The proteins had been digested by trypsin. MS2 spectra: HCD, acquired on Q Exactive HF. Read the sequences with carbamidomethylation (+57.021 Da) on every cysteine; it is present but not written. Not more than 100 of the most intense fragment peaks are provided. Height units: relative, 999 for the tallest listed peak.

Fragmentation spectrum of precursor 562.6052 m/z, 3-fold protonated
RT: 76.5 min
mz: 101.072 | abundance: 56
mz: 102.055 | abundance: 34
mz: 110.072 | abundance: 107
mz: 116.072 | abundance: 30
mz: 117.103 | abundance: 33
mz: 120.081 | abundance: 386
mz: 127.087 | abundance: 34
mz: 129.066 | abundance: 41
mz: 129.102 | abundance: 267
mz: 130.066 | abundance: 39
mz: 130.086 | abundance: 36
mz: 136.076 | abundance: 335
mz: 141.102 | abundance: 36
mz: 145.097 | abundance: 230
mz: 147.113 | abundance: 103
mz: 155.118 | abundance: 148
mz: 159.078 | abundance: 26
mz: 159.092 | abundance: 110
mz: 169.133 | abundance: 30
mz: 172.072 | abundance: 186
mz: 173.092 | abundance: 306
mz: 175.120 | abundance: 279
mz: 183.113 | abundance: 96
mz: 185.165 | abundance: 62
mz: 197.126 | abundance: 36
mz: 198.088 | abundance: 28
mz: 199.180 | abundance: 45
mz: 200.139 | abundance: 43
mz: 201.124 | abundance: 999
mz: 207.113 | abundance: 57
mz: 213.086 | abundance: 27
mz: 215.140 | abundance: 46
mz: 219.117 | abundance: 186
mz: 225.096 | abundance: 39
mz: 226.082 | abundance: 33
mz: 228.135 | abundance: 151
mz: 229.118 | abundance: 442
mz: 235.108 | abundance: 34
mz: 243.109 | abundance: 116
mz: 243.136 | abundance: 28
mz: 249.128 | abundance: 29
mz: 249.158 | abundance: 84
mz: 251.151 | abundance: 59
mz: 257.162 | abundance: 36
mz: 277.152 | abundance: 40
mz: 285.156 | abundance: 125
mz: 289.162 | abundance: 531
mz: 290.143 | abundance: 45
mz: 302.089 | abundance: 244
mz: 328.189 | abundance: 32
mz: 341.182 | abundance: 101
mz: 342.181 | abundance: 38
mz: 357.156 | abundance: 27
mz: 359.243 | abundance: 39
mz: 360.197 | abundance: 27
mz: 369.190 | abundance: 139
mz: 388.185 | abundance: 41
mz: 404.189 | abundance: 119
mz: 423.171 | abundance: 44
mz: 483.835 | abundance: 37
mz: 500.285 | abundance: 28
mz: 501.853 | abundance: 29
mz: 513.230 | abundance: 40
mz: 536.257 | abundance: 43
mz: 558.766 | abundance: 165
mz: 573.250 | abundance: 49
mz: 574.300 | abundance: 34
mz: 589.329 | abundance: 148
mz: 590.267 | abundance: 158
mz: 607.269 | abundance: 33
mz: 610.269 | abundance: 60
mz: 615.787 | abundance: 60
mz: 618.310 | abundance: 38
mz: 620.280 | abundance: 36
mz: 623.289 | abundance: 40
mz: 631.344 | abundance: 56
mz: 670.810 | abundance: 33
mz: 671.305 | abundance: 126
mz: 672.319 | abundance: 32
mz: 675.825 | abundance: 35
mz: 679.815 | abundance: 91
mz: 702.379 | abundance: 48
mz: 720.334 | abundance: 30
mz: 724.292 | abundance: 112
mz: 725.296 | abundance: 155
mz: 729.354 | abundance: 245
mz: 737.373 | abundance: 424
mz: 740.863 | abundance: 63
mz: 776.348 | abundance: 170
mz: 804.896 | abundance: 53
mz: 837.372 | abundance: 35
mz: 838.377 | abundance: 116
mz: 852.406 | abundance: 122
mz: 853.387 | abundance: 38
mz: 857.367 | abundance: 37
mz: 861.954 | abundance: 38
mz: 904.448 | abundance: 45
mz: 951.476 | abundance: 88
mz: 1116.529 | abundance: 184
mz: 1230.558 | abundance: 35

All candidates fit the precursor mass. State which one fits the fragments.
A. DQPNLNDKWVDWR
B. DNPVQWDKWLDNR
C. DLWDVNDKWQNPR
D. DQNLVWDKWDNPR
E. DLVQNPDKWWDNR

DLVQNPDKWWDNR, option E.

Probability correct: 99%
Assigned peaks: {"imm(Q)": 101.072, "imm(W)": 159.092, "y1": 175.120, "a2": 201.124, "b2": 229.118, "y2": 289.162, "b3": 328.189, "internal-PDK": 341.182, "internal-VQN": 342.181, "y3": 404.189, "y8(2+)": 558.766, "y4-NH3": 573.250, "y4": 590.267, "y9-NH3(2+)": 607.269, "y9(2+)": 615.787, "y10-H2O(2+)": 670.810, "y10-NH3(2+)": 671.305, "y10(2+)": 679.815, "y11(2+)": 729.354, "y5": 776.348, "y6": 904.448, "y8": 1116.529, "y9": 1230.558}